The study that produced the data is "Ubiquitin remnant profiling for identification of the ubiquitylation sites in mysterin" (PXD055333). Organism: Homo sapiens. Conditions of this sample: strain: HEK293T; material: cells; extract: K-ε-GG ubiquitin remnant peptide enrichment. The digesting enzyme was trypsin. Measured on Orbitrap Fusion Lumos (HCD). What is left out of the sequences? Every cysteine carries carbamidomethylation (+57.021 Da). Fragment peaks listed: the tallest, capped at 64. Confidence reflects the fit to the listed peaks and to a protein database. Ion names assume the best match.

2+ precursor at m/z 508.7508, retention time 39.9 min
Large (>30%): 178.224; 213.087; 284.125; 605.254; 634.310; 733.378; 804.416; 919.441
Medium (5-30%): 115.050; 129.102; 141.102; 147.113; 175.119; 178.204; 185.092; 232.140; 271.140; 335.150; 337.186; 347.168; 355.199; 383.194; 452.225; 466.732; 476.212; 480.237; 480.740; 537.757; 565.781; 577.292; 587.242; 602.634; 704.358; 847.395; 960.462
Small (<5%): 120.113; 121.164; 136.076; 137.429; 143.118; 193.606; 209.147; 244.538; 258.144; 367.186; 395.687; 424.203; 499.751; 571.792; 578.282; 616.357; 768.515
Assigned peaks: y1 at 175.119, a2 at 185.092, b2 at 213.087, b3 at 284.125, y2 at 335.150, a4 at 355.199, b4 at 383.194, precursor-H2O^2 at 499.751, y3 at 577.292, y4 at 634.310, y5 at 733.378, y6 at 804.416, y7 at 919.441
Top candidate: PDAVGK(+114.04)CR
P(correct): 99%
Modifications: a diglycine remnant of ubiquitin on K6
Formula: C40H69N15O14S
Bond coverage: 7 of 7
Observed mass: 1015.487 Da
Cleavage: one end was not made by the enzyme
Order not fixed by the main ion series: none